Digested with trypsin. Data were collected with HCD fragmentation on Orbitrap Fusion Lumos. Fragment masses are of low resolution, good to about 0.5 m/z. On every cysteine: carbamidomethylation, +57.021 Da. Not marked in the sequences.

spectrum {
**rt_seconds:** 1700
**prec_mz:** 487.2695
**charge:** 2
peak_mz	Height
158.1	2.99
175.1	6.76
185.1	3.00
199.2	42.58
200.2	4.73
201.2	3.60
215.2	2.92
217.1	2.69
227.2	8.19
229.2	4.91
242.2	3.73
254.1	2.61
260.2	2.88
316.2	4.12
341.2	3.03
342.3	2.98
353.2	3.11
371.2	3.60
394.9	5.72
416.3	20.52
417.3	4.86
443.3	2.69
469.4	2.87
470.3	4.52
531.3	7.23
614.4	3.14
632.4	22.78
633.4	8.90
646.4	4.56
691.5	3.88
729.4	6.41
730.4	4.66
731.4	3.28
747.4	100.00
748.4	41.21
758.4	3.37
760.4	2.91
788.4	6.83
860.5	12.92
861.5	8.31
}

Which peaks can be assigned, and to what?
158.1 → y1-NH3
175.1 → y1
199.2 → a2
227.2 → b2
416.3 → y4
417.3 → y4 M+1
443.3 → b4
531.3 → y5
614.4 → y6-H2O
632.4 → y6
633.4 → y6 M+1
729.4 → y7-H2O
747.4 → y7
748.4 → y7 M+1
860.5 → y8
861.5 → y8 M+1

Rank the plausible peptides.
LIDTDAGLR [confident]